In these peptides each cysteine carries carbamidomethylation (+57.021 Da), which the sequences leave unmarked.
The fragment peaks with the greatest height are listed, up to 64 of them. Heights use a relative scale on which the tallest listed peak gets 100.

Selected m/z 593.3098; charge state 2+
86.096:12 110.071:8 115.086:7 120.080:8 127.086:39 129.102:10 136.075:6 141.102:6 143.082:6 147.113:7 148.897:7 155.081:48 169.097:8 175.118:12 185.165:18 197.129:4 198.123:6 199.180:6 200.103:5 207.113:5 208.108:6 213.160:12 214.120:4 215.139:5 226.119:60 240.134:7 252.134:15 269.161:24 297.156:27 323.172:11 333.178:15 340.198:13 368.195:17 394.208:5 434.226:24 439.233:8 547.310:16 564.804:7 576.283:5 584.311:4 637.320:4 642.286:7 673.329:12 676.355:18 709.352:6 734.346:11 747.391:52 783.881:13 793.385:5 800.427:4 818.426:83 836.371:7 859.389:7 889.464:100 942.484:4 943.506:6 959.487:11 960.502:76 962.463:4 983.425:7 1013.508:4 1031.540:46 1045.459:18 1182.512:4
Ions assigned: 889.464 is y9, 818.426 is y8, 960.502 is y10, 226.119 is b3, 747.391 is y7, 155.081 is b2, 1031.540 is y11, 127.086 is a2, 297.156 is b4, 434.226 is y4, 269.161 is a4, 676.355 is y6, 368.195 is b5, 547.310 is y5, 333.178 is y3, 340.198 is a5, 86.096 is imm. L/I, 129.102 is y1-H2O, 169.097 is int. PA, 439.233 is b6, 147.113 is y1, 240.134 is int. PAA, 564.804 is y12++, 115.086 is int. AA-CO, 198.123 is a3, 208.108 is b3-H2O, 141.102 is int. PA-CO, 143.082 is int. AA, 215.139 is int. LT, 942.484 is y10-H2O, 584.311 is precursor-H2O++, 214.120 is int. AAA, 197.129 is int. LT-H2O
Leading candidate: GPAAAAAELTGEK
Confidence: secure, 99%
Modifications: none; Molecular formula: C50H84N14O19; Calculated mass: 1184.6037 Da; Mass error: +1.1 ppm; Explained intensity: 75%; Bonds covered: 11 of 12; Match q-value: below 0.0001; Protein match: Pre-mRNA processing factor PRP3 (TGME49_219790, S8EQT4); Protein positions: 107-119
Probably mixed in: VLVLATHGEGEPTDNAR, charge 3, m/z 593.64; its peaks: 175.118 is y1, 213.160 is b2, 673.329 is y6, 859.389 is y8, 1045.459 is y10, 1182.512 is y11

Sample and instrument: The sample was prepared from Toxoplasma gondii ME49. Conditions of this sample: strain: ME49; extract: in-gel tryptic digest. Enzyme: trypsin. Instrument | Orbitrap Eclipse.